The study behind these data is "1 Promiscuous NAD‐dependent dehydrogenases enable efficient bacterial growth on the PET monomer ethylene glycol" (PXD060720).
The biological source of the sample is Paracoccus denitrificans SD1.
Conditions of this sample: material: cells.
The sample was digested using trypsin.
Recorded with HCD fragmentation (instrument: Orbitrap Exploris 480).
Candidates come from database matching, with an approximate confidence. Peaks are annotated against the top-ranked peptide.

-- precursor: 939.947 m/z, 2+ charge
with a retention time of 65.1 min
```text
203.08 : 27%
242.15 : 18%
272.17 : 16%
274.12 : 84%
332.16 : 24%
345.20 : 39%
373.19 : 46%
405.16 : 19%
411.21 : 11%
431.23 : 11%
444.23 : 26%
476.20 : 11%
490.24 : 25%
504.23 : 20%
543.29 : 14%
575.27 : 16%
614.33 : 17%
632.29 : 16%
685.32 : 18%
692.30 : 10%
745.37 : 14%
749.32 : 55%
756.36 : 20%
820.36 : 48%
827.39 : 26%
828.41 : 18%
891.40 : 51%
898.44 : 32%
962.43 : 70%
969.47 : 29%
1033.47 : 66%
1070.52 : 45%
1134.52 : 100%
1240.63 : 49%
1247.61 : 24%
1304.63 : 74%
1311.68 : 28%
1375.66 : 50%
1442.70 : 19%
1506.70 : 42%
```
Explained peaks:
* 272.17 = y2 +PR
* 490.24 = y4 +M[Oxidation]A
* 692.30 = y6 +SD
* 749.32 = y7 +G
* 820.36 = y8 +A
* 891.40 = y9 +A
* 962.43 = y10 +A
* 1033.47 = y11 +A
* 1134.52 = y12 +T
* 1247.61 = y13 +L
* 1304.63 = y14 +G
* 1375.66 = y15 +A
* 1506.70 = y16 +M
* 203.08 = b2 +MA
* 274.12 = b3 +A
* 373.19 = b4 +V
* 504.23 = b5 +M
* 575.27 = b6 +A
* 632.29 = b7 +G
* 745.37 = b8 +L
* 685.32 = y7-CH4SO
* 756.36 = y8-CH4SO
* 898.44 = y10-CH4SO
* 969.47 = y11-CH4SO
* 1070.52 = y12-CH4SO
* 1240.63 = y14-CH4SO
* 1442.70 = y16-CH4SO
* 828.41 = b9-H2O
* 345.20 = a4
* 242.15 = internal AAV
Ranking:
1. MAAVMAGLTAAAAGSDM[Oxidation]APR (0.99)
Calculated mass: 1877.8798 Da
Share of listed intensity explained: 86%
Bonds covered: 15 of 19
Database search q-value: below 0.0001
Order not fixed by the main ion series: M1-A2, S15-D16, M17-A18, P19-R20